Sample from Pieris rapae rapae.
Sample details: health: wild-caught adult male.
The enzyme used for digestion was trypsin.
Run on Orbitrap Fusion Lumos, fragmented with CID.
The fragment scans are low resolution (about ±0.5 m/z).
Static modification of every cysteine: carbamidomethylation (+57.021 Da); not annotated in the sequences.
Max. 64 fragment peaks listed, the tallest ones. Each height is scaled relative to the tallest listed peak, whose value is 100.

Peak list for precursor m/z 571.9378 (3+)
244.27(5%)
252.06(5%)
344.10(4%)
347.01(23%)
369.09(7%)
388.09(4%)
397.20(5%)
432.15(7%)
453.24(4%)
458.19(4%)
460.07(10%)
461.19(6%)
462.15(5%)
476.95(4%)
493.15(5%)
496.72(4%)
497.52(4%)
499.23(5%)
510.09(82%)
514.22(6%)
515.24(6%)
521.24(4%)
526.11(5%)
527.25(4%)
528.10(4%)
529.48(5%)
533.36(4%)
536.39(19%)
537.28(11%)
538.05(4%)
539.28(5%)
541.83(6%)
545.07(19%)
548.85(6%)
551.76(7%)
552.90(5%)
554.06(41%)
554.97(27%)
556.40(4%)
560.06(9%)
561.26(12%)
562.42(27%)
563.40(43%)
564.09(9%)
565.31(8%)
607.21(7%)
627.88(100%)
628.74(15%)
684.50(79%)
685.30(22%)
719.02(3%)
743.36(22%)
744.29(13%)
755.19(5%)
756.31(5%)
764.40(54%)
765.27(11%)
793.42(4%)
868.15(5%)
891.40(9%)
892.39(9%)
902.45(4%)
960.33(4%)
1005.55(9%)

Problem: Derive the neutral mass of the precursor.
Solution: 1712.792 Da [(m/z − 1.00728) × 3].

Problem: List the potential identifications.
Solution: DACLFDAGAPAVQHNK [secure, 99%]

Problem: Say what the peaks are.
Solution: [(347.01, "b3+"), (460.07, "b4+"), (496.72, "y10++"), (510.09, "b10++ or y14+++"), (536.39, "b11-H2O++"), (554.06, "y11++"), (607.21, "b5+"), (627.88, "y12++"), (684.50, "y13++"), (764.40, "y14++")]

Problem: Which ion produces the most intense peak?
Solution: The ion at m/z 627.88 is y12++, corresponding to the last 12 residues (FDAGAPAVQHNK), charge 2+.

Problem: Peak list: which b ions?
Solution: b3, b4 and b5.

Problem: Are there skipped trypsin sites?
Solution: Missed cleavages: none.